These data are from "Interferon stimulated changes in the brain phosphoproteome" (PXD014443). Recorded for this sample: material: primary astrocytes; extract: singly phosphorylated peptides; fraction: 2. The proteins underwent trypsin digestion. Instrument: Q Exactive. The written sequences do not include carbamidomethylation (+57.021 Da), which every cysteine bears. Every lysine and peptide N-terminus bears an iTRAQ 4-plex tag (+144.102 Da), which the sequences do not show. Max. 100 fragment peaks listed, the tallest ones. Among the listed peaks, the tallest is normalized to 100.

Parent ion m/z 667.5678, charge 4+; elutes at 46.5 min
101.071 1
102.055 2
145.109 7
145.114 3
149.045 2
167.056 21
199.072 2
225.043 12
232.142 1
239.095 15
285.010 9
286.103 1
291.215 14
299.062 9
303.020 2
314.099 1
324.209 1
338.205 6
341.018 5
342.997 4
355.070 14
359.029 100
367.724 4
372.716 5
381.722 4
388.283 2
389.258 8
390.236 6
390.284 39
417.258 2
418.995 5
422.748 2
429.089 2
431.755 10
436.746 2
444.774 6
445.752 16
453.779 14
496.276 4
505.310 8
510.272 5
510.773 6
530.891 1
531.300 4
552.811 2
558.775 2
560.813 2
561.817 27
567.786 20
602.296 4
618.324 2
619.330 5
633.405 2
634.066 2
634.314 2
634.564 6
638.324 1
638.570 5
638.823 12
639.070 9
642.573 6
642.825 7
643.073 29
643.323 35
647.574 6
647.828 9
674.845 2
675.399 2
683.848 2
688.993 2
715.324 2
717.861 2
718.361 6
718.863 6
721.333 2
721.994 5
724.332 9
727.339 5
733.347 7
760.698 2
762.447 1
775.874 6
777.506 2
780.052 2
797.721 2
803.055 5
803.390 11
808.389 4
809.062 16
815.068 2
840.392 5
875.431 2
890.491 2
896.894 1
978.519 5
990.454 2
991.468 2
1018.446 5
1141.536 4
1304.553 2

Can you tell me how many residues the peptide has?
18 residues long.

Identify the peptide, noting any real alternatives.
SGKNSQEDS[Phospho]EDSEEKDVK (confidence 99%)

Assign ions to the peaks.
Imm-Q at 101.07, Imm-E at 102.06, tag ion at 145.11, b1 at 232.14, y1 at 291.22, b4++ at 338.21, b5-H2O++ at 372.72, b5++ at 381.72, y4++ at 389.26, y2 at 390.28, b6-H2O++ at 436.75, y5-H2O++ at 444.77, b6++ at 445.75, y5++ at 453.78, y3 at 505.31, b7++ at 510.27, b7++ M+1 at 510.77, internal-GKNS at 531.30, y7-H2O++ at 552.81, b8-H2O++ at 558.78, y7++ at 561.82, b8++ at 567.79, b9-H3PO4++ at 602.30, internal-SEEK at 618.32, y8++ at 619.33, precursor-H3PO4++++ at 643.07, precursor-H3PO4++++ M+1 at 643.32, y9-H2O++ at 674.85, b4 at 675.40, y9++ at 683.85, y10-H3PO4++ at 718.36, y10-H3PO4++ M+1 at 718.86, b11-H3PO4++ at 724.33, y11-H3PO4++ at 775.87, y4 at 777.51, y12-H3PO4++ at 840.39, b6 at 890.49, b14-H3PO4++ at 896.89

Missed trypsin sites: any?
No cut occurred after K3 and K15, so the count is 2.